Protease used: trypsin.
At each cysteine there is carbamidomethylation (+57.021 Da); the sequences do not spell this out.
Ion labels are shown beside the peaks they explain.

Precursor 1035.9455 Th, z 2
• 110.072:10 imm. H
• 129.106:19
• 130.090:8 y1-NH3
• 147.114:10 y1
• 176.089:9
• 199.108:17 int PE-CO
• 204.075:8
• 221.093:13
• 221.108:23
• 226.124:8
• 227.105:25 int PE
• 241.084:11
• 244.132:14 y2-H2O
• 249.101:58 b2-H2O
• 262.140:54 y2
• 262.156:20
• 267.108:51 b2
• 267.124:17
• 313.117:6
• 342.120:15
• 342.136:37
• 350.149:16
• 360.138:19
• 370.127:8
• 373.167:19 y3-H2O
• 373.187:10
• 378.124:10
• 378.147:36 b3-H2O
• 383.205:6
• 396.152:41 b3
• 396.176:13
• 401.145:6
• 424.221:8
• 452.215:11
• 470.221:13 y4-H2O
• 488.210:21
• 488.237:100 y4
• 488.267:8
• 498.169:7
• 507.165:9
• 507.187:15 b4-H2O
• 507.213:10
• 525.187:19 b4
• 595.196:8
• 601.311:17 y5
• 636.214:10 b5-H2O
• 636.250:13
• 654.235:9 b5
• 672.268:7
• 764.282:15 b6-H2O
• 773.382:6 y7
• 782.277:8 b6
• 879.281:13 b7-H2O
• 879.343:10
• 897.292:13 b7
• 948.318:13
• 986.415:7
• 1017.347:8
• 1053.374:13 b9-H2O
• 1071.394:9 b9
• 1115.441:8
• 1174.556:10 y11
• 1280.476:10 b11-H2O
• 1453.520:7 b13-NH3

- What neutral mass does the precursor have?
  By the relation M = (m/z − 1.00728) × 2, M is 2069.876 Da.

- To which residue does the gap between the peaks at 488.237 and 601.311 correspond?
  gap=113.074; residue=leucine or isoleucine (L/I); residue mass=113.084

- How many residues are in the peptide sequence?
  Residue count: 18.

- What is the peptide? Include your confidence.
  EHEEEQDSSLNTALPEDK
Estimated confidence: 0.99

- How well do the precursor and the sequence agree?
  The mass error is -12.6 ppm, as the calculated m/z is 1035.9585.

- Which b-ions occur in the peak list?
  b2, b3, b4, b5, b6, b7 and b9.

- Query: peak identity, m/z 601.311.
  Ion: y5. m/z: 601.311. Corresponds to the last 5 residues (LPEDK), charge 1+.